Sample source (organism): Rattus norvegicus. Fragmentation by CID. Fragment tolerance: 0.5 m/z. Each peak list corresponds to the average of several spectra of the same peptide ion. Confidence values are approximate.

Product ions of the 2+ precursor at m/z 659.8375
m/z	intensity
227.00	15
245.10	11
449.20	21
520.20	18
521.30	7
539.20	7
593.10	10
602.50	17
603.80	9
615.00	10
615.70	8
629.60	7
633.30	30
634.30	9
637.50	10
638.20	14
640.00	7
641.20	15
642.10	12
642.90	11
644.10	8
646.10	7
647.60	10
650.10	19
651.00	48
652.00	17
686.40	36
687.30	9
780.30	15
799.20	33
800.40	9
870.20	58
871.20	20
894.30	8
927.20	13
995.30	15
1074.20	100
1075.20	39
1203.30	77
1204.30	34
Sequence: E[-18.0106]IVTNFLAGFEP
Posterior probability: 0.99
Mods: cyclisation to pyroglutamate on E1
Share of listed intensity explained: 75%
Bond coverage: 9 of 11
Protein match: ATP synthase F(1) complex subunit alpha, mitochondrial (Atp5f1a, P15999)
Order not shown by the fragments: E1-V3
Ion assignments:
227.00 → y2-H2O
245.10 → y2
449.20 → y4
520.20 → y5
539.20 → b5
633.30 → y6
634.30 → y6 isotope
651.00 → p-H2O++
686.40 → b6
687.30 → b6 isotope
780.30 → y7
799.20 → b7
870.20 → b8
871.20 → b8 isotope
894.30 → y8
927.20 → b9
995.30 → y9
1074.20 → b10
1075.20 → b10 isotope
1203.30 → b11
1204.30 → b11 isotope